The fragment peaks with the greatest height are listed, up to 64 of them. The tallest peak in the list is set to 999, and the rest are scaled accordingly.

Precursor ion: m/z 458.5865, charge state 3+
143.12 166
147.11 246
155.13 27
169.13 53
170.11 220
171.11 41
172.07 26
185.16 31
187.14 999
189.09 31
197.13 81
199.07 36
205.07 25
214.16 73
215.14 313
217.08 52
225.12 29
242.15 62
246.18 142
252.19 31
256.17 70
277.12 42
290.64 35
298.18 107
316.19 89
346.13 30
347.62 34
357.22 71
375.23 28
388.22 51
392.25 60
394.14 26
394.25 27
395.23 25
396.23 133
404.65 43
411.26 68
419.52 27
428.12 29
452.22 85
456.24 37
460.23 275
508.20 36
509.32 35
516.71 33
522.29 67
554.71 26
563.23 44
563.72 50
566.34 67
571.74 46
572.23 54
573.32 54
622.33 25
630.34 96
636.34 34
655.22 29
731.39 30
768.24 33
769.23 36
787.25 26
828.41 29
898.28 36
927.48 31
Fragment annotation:
* 155.13 = y1 +K[+8.0142]
* 256.17 = y2 +T
* 460.23 = y4 +GM[+15.9949]
* 573.32 = y5 +I
* 630.34 = y6 +G
* 731.39 = y7 +T
* 215.14 = b2 +TL
* 316.19 = b3 +T
* 396.23 = y4-CH4SO
* 509.32 = y5-CH4SO
* 566.34 = y6-CH4SO
* 828.41 = y8-H2O
* 927.48 = y9-H2O
* 197.13 = b2-H2O
* 298.18 = b3-H2O
* 411.26 = b4-H2O
* 187.14 = a2
* 143.12 = int. GI-CO
* 171.11 = int. GI
* 189.09 = int. DT-CO
* 199.07 = int. DT-H2O
* 205.07 = int. GM[+15.9949]
* 217.08 = int. DT
Plausible peptides:
1. TLTIVDTGIGM[+15.9949]TK[+8.0142] - 50%
2. TLTLVDTGIGM[+15.9949]TK[+8.0142] - 50%
The sequence fits with Ile and with Leu.

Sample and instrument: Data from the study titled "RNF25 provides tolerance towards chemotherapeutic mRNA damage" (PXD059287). The sample originates from Homo sapiens. Experimental condition: strain: HAP1; material: cells; dose: 5 µM; time: 4 hours; extract: diGly (ubiquitin remnant) peptide enrichment. The digestion used trypsin. Tandem mass spectra were obtained on Q Exactive Plus by means of HCD fragmentation.